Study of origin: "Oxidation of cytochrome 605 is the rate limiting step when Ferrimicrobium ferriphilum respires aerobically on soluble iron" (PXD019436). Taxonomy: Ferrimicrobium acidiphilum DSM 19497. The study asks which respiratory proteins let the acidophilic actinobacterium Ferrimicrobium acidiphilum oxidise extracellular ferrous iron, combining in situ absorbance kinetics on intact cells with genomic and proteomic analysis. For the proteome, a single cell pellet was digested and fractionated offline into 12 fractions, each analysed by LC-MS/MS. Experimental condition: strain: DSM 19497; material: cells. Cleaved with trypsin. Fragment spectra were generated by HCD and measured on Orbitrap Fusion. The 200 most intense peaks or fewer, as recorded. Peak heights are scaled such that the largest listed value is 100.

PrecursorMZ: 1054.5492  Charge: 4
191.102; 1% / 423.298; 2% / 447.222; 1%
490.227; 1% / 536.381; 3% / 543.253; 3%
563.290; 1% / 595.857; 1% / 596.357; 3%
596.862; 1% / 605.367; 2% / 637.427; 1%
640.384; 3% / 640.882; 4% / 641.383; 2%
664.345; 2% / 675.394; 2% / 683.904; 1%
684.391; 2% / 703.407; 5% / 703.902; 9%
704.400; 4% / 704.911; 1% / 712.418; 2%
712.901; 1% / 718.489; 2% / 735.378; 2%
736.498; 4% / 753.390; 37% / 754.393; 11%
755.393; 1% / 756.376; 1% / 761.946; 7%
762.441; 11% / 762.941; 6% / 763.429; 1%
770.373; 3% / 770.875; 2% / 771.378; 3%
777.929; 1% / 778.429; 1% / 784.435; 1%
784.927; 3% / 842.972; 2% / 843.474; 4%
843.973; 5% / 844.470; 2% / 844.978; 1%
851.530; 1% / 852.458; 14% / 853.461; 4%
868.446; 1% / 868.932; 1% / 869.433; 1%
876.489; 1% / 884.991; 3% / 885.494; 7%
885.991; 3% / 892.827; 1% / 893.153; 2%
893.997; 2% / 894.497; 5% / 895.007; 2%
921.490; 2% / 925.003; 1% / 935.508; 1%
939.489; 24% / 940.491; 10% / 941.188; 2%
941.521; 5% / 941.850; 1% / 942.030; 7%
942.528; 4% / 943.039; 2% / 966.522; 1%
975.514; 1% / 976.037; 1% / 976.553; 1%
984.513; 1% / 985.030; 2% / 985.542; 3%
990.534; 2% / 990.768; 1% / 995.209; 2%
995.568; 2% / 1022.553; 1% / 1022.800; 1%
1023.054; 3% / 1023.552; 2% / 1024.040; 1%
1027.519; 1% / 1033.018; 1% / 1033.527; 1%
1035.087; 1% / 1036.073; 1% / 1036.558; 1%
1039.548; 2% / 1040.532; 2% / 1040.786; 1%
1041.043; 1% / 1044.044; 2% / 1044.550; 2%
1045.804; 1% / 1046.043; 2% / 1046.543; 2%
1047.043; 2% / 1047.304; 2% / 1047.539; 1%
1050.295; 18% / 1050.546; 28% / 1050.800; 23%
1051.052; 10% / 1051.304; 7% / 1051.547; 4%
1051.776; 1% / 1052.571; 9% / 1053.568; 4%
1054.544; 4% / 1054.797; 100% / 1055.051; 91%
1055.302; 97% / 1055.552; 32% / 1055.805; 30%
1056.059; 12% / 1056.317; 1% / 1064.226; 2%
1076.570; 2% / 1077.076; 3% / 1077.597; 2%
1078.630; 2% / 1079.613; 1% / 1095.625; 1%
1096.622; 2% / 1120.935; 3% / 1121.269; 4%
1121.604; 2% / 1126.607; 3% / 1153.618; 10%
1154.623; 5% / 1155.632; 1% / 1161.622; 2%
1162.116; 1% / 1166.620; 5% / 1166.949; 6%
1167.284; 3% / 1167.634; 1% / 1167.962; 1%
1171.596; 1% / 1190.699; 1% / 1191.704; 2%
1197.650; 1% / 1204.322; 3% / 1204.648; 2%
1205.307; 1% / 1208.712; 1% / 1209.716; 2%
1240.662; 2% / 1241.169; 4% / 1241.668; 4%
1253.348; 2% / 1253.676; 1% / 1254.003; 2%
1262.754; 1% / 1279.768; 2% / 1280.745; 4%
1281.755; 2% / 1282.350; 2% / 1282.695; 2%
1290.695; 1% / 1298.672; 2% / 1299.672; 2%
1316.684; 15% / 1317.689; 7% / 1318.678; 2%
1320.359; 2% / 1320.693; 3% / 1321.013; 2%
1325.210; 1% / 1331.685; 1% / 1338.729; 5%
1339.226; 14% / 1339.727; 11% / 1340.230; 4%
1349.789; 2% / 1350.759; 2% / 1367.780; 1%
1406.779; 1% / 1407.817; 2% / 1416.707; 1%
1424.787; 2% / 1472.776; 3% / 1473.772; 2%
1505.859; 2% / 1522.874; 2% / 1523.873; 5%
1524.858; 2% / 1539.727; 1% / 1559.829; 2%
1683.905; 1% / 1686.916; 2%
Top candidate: EQNSFLHGITFAGHPVSAAVALANLDIFERDQLLEHVR [low, 60%]
What each peak is:
894.497 → y7
777.929 → y12++
984.513 → y16++
1076.570 → y18++
1161.622 → y20++
1240.662 → y22++
1338.729 → y24++
892.827 → y24+++
1539.727 → b14
770.373 → b14++
876.489 → y7-H2O
975.514 → y16-H2O++
1050.295 → precursor-NH3++++
1054.544 → precursor++++
770.875 → b14++ isotope
771.378 → b14++ 2nd isotope
778.429 → y12++ isotope
1050.546 → precursor-NH3++++ isotope
1050.800 → precursor-NH3++++ 2nd isotope
1051.052 → precursor-NH3++++ 3rd isotope
1077.076 → y18++ isotope
1162.116 → y20++ isotope
1241.169 → y22++ isotope
1241.668 → y22++ 2nd isotope
1339.226 → y24++ isotope
1339.727 → y24++ 2nd isotope
1340.230 → y24++ 3rd isotope